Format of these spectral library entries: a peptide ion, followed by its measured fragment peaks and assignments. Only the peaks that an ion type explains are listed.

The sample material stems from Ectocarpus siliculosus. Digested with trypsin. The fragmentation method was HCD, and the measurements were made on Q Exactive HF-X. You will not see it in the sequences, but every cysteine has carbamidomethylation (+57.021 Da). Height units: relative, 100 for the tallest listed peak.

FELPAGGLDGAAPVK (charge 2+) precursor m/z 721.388
102.0555	12	imm(E)
120.0811	89	imm(F)
129.1024	33	y1-H2O
130.0867	10	y1-NH3
147.1129	24	y1
226.1186	9	int PAG
249.1235	41	a2
268.1662	23	int APV
277.1179	100	b2
343.2341	15	y3
390.2041	9	b3
414.2720	17	y4
526.7906	60	y12^2
542.3278	9	y6
583.3353	11	y13^2
884.4838	20	y10
955.5206	14	y11
1052.5729	41	y12
Certainty: secure

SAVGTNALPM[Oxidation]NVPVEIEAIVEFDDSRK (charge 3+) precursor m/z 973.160
228.1340	9	int AVG
245.0950	17	int PM[Oxidation]
258.1438	10	b3
344.1557	14	int GTNA
359.1360	19	int PM[Oxidation]N
390.2469	16	y3
458.2060	65	int PM[Oxidation]NV
583.2835	28	b7-H2O
584.2754	18	b7-NH3
601.2933	24	b7
696.3666	22	b8-H2O
697.3553	18	b8-NH3
714.3725	13	b8
767.3721	19	y6
873.9454	21	y15^2
896.4166	33	y7
980.4921	11	y17^2
995.4812	37	y8
1055.4840	10	b11-NH3
1070.5519	34	y19-CH4SO^2
1102.5496	96	y19^2
1108.5726	18	y9
1159.0767	10	y20^2
1171.5698	11	b12
1179.5927	22	y10
1308.6323	14	y11
1421.7124	16	y12
1550.7415	11	y13
1551.7560	13	y13 iso1
1746.8955	100	y15
Certainty: secure

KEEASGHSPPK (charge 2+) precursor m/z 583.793
84.0816	49	imm(K-NH3)
101.1079	8	a1
110.0719	27	imm(H)
129.1028	100	y1-H2O
147.1133	23	y1
226.1552	7	y2-H2O
230.1509	18	a2
240.1347	17	b2-H2O
244.1665	28	y2
258.1458	7	b2
323.2082	9	y3-H2O
341.2195	71	y3
510.7448	6	b10^2
709.3678	7	y7
780.3967	10	y8
808.3687	9	b8-H2O
826.3698	23	b8
909.4442	18	y9
1038.4886	17	y10
Certainty: secure